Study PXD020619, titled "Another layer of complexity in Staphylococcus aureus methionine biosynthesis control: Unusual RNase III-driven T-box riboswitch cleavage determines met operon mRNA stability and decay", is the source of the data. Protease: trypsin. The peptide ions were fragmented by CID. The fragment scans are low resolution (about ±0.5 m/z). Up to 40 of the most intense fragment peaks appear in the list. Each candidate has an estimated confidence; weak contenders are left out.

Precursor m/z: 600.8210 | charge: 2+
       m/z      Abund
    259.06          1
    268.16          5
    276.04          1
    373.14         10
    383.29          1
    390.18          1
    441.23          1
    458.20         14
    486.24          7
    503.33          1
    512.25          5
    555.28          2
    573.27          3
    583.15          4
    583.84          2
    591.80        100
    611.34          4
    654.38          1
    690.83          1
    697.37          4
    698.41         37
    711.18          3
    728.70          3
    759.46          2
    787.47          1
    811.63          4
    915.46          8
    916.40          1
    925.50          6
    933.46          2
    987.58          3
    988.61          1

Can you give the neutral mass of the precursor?
That works out to 1199.627 Da: (m/z − 1.00728) × 2.

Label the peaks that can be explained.
| m/z | ion |
|---|---|
| 268.16 | y(2) |
| 373.14 | b(3)-NH3 |
| 383.29 | y(3) |
| 390.18 | b(3) |
| 486.24 | b(4)-NH3 |
| 512.25 | y(4) |
| 573.27 | b(5)-NH3 |
| 591.80 | precursor-H2O(2+) |
| 611.34 | y(5) |
| 698.41 | y(6) |
| 811.63 | y(7) |
| 915.46 | b(8)-H2O |
| 925.50 | y(8) |
| 933.46 | b(8) |

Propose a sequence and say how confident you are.
QFNISVEDIK(+8.01)
Probability correct: 99%